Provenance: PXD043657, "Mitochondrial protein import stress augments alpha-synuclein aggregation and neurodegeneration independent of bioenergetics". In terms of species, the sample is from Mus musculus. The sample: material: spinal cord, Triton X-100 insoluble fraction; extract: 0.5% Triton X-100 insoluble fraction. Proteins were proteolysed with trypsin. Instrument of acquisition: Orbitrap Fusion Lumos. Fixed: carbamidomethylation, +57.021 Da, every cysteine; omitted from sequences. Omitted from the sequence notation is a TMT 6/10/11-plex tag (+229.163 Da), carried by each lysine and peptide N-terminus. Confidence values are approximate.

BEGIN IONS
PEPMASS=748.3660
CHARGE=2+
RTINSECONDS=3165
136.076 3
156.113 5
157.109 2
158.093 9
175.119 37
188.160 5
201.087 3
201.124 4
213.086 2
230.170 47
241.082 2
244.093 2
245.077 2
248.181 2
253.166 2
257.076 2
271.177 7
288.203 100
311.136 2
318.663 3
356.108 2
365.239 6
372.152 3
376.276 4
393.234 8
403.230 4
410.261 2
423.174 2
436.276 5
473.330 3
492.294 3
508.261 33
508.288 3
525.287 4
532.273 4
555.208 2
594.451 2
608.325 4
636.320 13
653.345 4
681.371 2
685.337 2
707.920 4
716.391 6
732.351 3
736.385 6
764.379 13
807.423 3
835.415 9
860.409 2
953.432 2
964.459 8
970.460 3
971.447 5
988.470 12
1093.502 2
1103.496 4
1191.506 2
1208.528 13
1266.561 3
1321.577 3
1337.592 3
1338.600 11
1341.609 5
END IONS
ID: YDQQAEEDLR (99%)
Modifications: only the fixed ones; Molecular formula: C60[13C]4H99N16[15N]O24; Precursor error: +1.4 ppm; Explained intensity: 78%; Bond coverage: 9 of 9; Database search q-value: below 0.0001; Protein's organism: Mus musculus
Assigned peaks: [(288.20, "y2"), (230.17, "cleaved tag"), (175.12, "y1"), (508.26, "b2"), (1208.53, "b8"), (636.32, "b3"), (764.38, "b4"), (988.47, "y8"), (835.42, "b5"), (158.09, "y1-NH3"), (393.23, "b1"), (964.46, "b6"), (271.18, "y2-NH3"), (365.24, "a1"), (736.39, "a4"), (971.45, "y8-NH3"), (403.23, "y3"), (1103.50, "y9"), (532.27, "y4"), (608.33, "a3"), (201.09, "int(AE)"), (970.46, "y8-H2O"), (732.35, "y6"), (372.15, "int(DQQ)"), (807.42, "a5"), (136.08, "imm(Y)"), (244.09, "int(DQ)"), (860.41, "y7"), (245.08, "int(ED)"), (1191.51, "b8-NH3"), (1093.50, "b7"), (157.11, "y1-H2O")]